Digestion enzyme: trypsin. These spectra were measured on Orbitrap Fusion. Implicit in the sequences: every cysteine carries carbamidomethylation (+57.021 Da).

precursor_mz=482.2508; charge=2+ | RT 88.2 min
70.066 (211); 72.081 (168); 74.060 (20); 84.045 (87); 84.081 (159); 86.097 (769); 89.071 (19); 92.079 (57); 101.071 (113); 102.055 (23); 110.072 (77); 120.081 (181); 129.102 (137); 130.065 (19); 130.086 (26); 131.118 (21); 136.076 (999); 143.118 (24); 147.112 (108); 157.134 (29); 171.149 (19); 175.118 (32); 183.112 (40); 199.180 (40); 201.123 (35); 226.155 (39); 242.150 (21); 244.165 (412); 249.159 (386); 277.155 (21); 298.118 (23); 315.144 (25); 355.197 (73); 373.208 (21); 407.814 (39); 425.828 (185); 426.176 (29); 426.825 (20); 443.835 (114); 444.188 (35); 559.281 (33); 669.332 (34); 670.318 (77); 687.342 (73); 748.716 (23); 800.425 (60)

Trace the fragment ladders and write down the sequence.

Precursor m/z = 482.2508, charge = 2+, neutral mass = 962.487 Da.

With water plus a proton (19.018) as the starting point, the y ladder from the C-terminus reads:
y1 147.112: +128.094 = K
y2 244.165: +97.053 = P
y3 373.208: +129.043 = E
y4 559.281: +186.073 = W
y5 687.342: +128.061 = Q
y6 800.425: +113.083 = L/I
Remaining mass between the last y ion and MH+: 163.07 = Y

Record: peptide YLQWEPK, matched; mass 962.486 Da, calculated. The ladders do not distinguish L from I.

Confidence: 99%
Peak identities:
70.066  P immonium
84.045  E-H2O immonium
84.081  K-NH3 immonium
86.097  L/I immonium
101.071  Q immonium
102.055  E immonium
129.102  y1-H2O+
130.086  y1-NH3+
136.076  Y immonium
147.112  y1+
226.155  y2-H2O+
242.150  int LQ
244.165  y2+
249.159  a2+
277.155  b2+
315.144  int QW
355.197  y3-H2O+
373.208  y3+
426.176  int QWE-H2O
444.188  int QWE
559.281  y4+
669.332  y5-H2O+
670.318  y5-NH3+
687.342  y5+
800.425  y6+